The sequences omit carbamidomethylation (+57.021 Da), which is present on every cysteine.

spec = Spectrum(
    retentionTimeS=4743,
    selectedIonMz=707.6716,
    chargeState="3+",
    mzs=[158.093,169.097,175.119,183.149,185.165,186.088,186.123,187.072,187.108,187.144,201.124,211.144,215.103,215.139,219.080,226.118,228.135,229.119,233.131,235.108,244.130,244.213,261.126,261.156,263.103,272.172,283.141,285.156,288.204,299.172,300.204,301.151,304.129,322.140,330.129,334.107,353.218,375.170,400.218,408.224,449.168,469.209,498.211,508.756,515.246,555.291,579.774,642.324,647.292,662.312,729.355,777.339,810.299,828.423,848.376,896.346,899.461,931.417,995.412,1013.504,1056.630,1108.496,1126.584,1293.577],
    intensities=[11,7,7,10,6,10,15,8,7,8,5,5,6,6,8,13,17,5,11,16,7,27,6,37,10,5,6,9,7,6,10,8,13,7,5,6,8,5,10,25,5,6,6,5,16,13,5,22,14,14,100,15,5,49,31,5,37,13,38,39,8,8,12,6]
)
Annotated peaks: y2 = 261.16; y3 = 408.22; y4 = 555.29; y5 = 642.32; y6 = 729.36; y7 = 828.42; y8 = 899.46; y9 = 1013.50; y10 = 1126.58; b2 = 186.12; b3 = 301.15; b4 = 400.22; b5 = 515.25; b6 = 662.31; b7 = 777.34; b8 = 848.38; b9 = 995.41; b9++ = 498.21; b10 = 1108.50; b12 = 1293.58; b12++ = 647.29; y2-NH3 = 244.13; b2-NH3 = 169.10; b3-H2O = 283.14; b9-CH4SO = 931.42; int(NA-CO) = 158.09; int(NA) = 186.09; int(DA) = 187.07; int(VS) = 187.11; int(DV) = 215.10; int(AM[+15.9949]) = 219.08; int(IN) = 228.14; int(M[+15.9949]I-CO) = 233.13; int(SF) = 235.11; int(M[+15.9949]I) = 261.13; int(DF) = 263.10; int(NAV) = 285.16; int(INA) = 299.17; int(SSF-H2O) = 304.13; int(SSF) = 322.14; int(DVD) = 330.13; int(DAM[+15.9949]) = 334.11; int(M[+15.9949]IN) = 375.17; int(DFDA) = 449.17; int(SSFF) = 469.21
Proposed sequence: GKDVDFDAM[+15.9949]INAVSSFFNK, probability 99%
Mods: oxidation on M9 | Formula: C94H141N23O31S | Theoretical neutral mass: 2119.9885 Da | Share of listed intensity explained: 83% | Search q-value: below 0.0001 | Protein: TNase-like domain-containing protein (EHI_005150, C4M0A8) | Protein positions: 764-782 | Taxon: Entamoeba histolytica

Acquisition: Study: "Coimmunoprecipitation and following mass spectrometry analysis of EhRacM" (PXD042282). The sample under study is from Entamoeba histolytica HM-1:IMSS. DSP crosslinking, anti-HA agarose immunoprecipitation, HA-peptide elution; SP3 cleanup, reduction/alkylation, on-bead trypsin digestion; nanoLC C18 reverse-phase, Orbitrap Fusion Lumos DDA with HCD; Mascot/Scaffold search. Digestion enzyme: trypsin. Instrument used: Orbitrap Fusion Lumos.